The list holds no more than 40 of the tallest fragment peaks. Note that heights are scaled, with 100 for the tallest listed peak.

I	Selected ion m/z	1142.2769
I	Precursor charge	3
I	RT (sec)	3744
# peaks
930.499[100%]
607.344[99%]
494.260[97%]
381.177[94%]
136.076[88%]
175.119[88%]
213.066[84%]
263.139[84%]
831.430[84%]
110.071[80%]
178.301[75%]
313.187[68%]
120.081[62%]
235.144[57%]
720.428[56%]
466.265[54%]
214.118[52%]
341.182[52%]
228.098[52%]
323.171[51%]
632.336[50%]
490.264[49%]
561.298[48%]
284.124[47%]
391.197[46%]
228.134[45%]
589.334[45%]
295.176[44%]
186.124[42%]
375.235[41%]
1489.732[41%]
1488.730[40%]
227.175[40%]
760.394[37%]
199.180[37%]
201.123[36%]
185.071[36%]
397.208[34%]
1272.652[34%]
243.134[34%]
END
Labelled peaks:
ion	m/z
y1+ +R	175.12
y3+ +TV	375.24
y5+ +GE	561.30
y6+ +A	632.34
y7+ +Q	760.39
y8+ +A	831.43
y9+ +V	930.50
y12+ +ENV	1272.65
y14+ +SE	1488.73
b2+ +VY	263.14
b4+ +IN	490.26
b5+ +V	589.33
a2+	235.14
internal PGE	284.12
internal NVV	313.19
internal PPGE	381.18
internal YIN	391.20
internal PGEI	397.21
internal PPGEI	494.26
internal PPGEII	607.34
imm(Y)	136.08
y14+ M+1	1489.73
Likeliest peptide: VYINVVTSPPGEIIIIEVSEENVVAQAGETVR
ID confidence: 0.90
Other possibilities: none in contention
Modified residues: none | Error: -1.4 ppm | Matched intensity: 60% | Protein: Basement membrane-specific heparan sulfate proteoglycan core protein (O3P69_003490, A0AAW0UMJ9) | Protein positions: 1193-1224 | Precursor neutral mass: 3423.809 Da

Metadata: Organism(s): Scylla paramamosain. Digested with trypsin. MS instrument: Orbitrap Fusion Lumos | fragmentation: HCD.